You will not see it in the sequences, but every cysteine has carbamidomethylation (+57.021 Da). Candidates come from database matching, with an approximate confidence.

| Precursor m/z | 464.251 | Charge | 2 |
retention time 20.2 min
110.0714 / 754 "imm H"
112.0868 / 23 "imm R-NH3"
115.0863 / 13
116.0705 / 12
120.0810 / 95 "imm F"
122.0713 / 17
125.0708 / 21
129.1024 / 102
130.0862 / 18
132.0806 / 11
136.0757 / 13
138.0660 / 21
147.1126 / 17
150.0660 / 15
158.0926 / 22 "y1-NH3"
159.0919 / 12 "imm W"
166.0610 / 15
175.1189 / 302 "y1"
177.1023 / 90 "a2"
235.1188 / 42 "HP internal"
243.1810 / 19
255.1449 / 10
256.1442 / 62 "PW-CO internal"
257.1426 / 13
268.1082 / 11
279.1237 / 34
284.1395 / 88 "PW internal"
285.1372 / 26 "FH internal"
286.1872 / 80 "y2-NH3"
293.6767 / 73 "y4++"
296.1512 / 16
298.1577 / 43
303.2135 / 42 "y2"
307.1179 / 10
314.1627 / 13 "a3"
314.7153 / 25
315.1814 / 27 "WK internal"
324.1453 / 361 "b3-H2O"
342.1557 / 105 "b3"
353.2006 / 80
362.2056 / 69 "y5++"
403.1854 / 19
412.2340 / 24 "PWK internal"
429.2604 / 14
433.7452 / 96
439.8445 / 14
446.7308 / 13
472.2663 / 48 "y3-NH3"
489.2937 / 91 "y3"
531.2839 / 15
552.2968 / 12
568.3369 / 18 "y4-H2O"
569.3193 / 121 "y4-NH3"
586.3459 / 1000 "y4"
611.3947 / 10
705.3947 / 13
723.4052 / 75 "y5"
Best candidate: GFHPWKR
Assignment confidence: very high, 99%
Elemental formula: C45H62N14O8 | Theoretical neutral mass: 926.4875 Da | Intensity explained: 83% | Neutral mass: 926.487 Da | Residues the ladder does not order: G1-F2

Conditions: Recorded for this sample: run type: standard. The spectra were recorded with HCD fragmentation. Origin: chemical peptide synthesis.